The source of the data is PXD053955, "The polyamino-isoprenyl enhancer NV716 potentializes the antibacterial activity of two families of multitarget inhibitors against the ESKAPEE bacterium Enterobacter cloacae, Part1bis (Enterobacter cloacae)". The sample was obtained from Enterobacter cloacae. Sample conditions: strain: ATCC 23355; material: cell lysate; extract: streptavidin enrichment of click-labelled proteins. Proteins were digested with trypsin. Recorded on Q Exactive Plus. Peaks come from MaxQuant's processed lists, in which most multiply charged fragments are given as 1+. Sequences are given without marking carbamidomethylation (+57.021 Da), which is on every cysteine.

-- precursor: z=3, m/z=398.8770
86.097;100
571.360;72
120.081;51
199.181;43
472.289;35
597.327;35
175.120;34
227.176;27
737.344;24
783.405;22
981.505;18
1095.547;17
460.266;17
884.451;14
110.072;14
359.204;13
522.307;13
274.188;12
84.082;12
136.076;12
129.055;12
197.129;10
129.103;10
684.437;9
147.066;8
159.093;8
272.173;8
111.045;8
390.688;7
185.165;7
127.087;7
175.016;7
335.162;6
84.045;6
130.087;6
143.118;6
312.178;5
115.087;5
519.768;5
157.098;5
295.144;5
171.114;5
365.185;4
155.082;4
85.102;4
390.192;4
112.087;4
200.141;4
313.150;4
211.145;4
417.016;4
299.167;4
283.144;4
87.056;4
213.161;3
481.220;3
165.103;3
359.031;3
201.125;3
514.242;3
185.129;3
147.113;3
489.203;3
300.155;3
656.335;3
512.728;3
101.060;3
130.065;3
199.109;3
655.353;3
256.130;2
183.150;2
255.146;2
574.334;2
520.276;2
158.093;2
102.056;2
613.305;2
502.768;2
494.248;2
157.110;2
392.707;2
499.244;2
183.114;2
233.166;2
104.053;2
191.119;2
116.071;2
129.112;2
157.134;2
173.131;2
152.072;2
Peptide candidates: {"VGGPTWHWVR": 0.99}
Modified residues: none | Formula: C57H79N17O12 | Theoretical neutral mass: 1193.6094 Da | Precursor error: -0.2 ppm | Precursor neutral mass: 1193.609 Da
Peak assignments: 597.327 = y4; 175.120 = y1; 783.405 = y5; 981.505 = y7; 1095.547 = y9; 460.266 = y3; 884.451 = y6; 110.072 = immonium H; 274.188 = y2; 129.103 = a2; 159.093 = immonium W; 519.768 = y8 2+; 157.098 = b2; 112.087 = immonium R-NH3; 313.150 = int GGPT; 299.167 = y4 2+; 256.130 = int GPT; 158.093 = y1-NH3; 157.110 = y1-H2O; 129.112 = immonium R